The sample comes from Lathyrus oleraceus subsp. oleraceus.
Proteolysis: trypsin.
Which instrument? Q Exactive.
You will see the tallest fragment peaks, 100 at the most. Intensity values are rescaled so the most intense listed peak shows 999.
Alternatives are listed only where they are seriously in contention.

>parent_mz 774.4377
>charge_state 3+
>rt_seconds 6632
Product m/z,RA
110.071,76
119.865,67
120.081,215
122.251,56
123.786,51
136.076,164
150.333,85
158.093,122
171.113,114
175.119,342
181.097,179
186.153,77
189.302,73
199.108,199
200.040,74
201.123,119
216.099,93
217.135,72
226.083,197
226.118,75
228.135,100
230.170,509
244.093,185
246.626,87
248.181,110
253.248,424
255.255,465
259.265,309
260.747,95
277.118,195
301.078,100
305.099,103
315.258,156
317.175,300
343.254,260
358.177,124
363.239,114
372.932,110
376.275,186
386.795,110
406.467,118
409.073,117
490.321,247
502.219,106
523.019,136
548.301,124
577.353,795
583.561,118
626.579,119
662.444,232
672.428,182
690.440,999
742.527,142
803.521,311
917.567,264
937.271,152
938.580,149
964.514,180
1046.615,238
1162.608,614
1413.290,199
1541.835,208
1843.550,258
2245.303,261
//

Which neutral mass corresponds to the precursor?
2320.291 Da, obtained as 3 × (m/z − 1.00728).

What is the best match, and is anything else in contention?
* [TMT6plex]-LFSLINELPTVFEVVTDR | 99%

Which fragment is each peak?
- 175.119: y1
- 964.514: y8
- 1162.608: y10
- 343.254: b1
- 490.321: b2
- 577.353: b3
- 690.440: b4
- 803.521: b5
- 917.567: b6
- 1046.615: b7
- 158.093: y1-NH3
- 672.428: b4-H2O
- 315.258: a1
- 662.444: a4
- 120.081: immonium F
- 230.170: whole tag

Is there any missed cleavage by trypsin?
It has none.

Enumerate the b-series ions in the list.
b1, b2, b3, b4, b5, b6 and b7.